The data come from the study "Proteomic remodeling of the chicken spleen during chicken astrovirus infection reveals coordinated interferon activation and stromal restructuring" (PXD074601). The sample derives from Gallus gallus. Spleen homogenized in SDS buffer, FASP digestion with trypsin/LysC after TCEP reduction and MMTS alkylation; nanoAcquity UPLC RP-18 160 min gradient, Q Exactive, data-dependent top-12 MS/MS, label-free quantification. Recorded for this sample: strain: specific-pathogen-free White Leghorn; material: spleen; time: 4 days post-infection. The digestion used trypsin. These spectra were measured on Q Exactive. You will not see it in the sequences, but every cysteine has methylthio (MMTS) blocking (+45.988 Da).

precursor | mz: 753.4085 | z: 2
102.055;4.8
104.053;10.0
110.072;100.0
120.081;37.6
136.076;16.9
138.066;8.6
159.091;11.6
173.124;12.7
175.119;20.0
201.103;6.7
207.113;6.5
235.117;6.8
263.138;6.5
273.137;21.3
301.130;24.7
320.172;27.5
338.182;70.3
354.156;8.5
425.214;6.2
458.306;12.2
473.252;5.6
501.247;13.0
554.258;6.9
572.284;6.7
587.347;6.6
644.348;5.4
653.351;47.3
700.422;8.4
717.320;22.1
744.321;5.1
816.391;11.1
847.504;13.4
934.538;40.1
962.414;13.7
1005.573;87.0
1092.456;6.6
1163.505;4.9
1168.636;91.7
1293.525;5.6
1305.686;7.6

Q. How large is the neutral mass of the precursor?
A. Using (m/z − 1.00728) × 2, the mass is 1504.802 Da.

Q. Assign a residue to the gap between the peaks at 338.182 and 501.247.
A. A gap of 163.065 fits tyrosine (Y), residue mass 163.063.

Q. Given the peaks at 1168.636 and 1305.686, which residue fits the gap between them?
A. The gap amounts to 137.050; the matching residue is histidine (H) at residue mass 137.059.

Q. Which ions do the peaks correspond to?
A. 175.119: y1 +R, 458.306: y4 +ALV, 587.347: y5 +E, 847.504: y7 +FL, 934.538: y8 +S, 1005.573: y9 +A, 1168.636: y10 +Y, 1305.686: y11 +H, 653.351: y11++, 338.182: b3 +SLH, 501.247: b4 +Y, 572.284: b5 +A, 644.348: y11-H2O++, 320.172: b3-H2O, 473.252: a4, 273.137: int. HY-CO, 301.130: int. HY, 102.055: imm(E), 110.072: imm(H), 120.081: imm(F), 136.076: imm(Y)

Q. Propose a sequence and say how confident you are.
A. SLHYASFLEALVR
How sure: near certain
Probably mixed in: SFEAGHDAFMAEFVYEYSR, 3+, precursor 752.66. Ions: 425.214: y3, 554.258: y4, 717.320: y5, 816.391: y6, 1293.525: b12